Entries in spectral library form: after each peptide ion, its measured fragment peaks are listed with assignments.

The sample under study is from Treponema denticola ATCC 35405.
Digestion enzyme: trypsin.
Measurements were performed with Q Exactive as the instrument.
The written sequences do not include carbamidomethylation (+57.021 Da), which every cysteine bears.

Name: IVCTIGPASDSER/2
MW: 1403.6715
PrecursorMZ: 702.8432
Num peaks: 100
125.071 1
127.087 2 internal-GP-CO
129.102 6
130.086 1
133.043 29 imm. C(cam)
136.076 2
138.055 3
141.102 1 internal-PA-CO
143.081 1
147.113 3
153.066 6
155.082 3 internal-GP
158.092 3 y1-NH3
169.098 2 internal-PA
171.076 10
171.113 2 internal-IG
175.119 22 y1
185.165 40 a2
187.144 3 internal-TI-CO
189.070 4
197.128 1 internal-TI-H2O
213.160 31 b2
215.139 3 internal-TI
216.080 2
217.064 2
218.059 1
226.118 3 internal-GPA
227.175 1
230.078 4
232.111 1 internal-VC-CO
234.091 11 internal-CT-CO
238.154 2
244.075 19 internal-CT-H2O
252.134 3
253.227 1
256.129 2 internal-PAS
260.106 4 internal-VC
260.197 1
262.086 14 internal-CT
266.150 2
270.144 4
272.159 1 internal-TIG
281.222 1
282.181 5
295.141 1
304.161 2 y2
313.149 1 internal-GPAS
323.171 1
329.162 2
331.144 3
341.181 2
343.143 6 internal-VCT-H2O
344.119 3
347.173 2
353.145 1
356.155 1
357.159 13 internal-CTI-H2O
361.152 4 internal-VCT
365.218 10
371.161 3
373.189 12 b3
374.169 1 y3-NH3
375.169 5 internal-CTI
381.175 4 y7++
383.228 6
391.193 33 y3
410.169 1
428.179 2
429.214 2
432.190 2 internal-CTIG
446.245 1 a4
456.228 8 b4-H2O
457.202 2
470.241 1
474.238 4 b4
489.195 1 y4-NH3
506.221 3 y4
517.273 1
569.311 1 b5-H2O
576.225 1 y5-NH3
593.252 7 y5
664.287 4 y6
743.333 2 y7-H2O
744.319 3 y7-NH3
758.335 1
761.342 41 y7
783.323 2
800.356 6 y8-H2O
801.339 9 y8-NH3
818.363 100 y8
913.432 1 y9-H2O
931.448 29 y9
988.470 2
1014.484 2 b10
1032.495 23 y10
1083.507 3 b11-H2O
1174.513 2 y11-H2O
1175.491 2 y11-NH3
1192.526 22 y11
1291.595 2 y12
Reliability: 99%